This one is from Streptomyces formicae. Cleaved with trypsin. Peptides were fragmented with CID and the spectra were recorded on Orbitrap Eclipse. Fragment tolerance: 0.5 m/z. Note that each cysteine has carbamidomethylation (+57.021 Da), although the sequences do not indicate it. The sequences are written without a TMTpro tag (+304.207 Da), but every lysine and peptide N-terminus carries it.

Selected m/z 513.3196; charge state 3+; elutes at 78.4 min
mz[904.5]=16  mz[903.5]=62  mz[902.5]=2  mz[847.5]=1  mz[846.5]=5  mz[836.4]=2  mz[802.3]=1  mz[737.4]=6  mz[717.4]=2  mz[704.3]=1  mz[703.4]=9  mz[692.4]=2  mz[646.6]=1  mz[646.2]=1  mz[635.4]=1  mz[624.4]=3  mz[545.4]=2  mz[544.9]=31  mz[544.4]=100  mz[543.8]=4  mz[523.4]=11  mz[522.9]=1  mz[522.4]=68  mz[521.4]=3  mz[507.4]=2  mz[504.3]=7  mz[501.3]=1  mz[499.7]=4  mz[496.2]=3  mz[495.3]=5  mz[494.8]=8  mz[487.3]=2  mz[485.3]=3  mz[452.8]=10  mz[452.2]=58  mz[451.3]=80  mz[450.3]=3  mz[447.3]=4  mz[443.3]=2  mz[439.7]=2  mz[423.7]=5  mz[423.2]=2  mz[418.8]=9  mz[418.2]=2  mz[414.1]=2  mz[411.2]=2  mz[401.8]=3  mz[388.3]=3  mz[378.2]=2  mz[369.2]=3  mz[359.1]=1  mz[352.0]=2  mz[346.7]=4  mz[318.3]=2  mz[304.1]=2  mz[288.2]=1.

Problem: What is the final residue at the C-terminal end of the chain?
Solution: Lysine (K).

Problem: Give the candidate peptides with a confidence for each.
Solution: LLDAEGLAK
Conf.: almost certain

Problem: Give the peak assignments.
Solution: y1 +K at 451.3, y2 +A at 522.4, y4++ +GL at 346.7, b5 at 846.5, b5++ at 423.7, b6 +G at 903.5, b8++ +LA at 544.4, y7-H2O++ at 495.3, b5 13C at 847.5, b6 13C at 904.5